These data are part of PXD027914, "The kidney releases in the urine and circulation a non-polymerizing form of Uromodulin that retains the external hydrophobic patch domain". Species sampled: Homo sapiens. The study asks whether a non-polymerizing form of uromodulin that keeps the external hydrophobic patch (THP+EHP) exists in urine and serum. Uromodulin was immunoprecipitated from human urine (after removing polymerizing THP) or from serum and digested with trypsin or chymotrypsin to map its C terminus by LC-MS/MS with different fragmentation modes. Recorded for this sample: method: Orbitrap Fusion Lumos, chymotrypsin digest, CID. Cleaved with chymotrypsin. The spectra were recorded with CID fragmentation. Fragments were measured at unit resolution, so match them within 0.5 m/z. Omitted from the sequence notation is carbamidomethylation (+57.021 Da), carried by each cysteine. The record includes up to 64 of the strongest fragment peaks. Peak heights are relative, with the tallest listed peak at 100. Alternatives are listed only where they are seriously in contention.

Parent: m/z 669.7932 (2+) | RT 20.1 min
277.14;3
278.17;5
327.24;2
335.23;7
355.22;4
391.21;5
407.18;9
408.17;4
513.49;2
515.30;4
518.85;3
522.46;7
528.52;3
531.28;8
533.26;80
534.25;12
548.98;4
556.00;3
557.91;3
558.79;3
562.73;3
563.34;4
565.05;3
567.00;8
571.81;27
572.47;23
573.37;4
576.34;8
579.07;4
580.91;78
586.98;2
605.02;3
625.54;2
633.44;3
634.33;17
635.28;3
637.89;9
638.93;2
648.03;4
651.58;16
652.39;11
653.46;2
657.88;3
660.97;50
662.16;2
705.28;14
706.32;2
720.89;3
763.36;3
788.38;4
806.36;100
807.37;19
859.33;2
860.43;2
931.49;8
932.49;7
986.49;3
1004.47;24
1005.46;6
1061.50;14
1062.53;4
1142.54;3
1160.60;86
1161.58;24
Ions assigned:
* 278.17 = y2 +VC
* 335.23 = y3 +G
* 533.26 = y5 +PT
* 634.33 = y6 +T
* 763.36 = y7 +E
* 576.34 = b5
* 705.28 = b6 +E
* 806.36 = b7 +T
* 1004.47 = b9 +PT
* 1061.50 = b10 +G
* 531.28 = b10++
* 1160.60 = b11 +V
* 580.91 = b11++
* 515.30 = y5-H2O
* 355.22 = b3-NH3
* 788.38 = b7-H2O
* 986.49 = b9-H2O
* 1142.54 = b11-H2O
* 660.97 = precursor-H2O++
* 534.25 = y5 isotope
* 635.28 = y6 isotope
* 706.32 = b6 isotope
* 807.37 = b7 isotope
* 1005.46 = b9 isotope
* 1062.53 = b10 isotope
* 1161.58 = b11 isotope
Top hit: RNTGM(ox)ETPTGVC - 99%
PTMs: oxidation on M5
Formula: C51H87N17O21S2
Calculated mass: 1337.5704 Da
Precursor error: +1.1 ppm
Backbone bonds with an ion: 6 of 11
Protein match: Monocyte differentiation antigen CD14 (CD14, P08571)
Position in protein: 230-241
Cleavage: one end was not made by the enzyme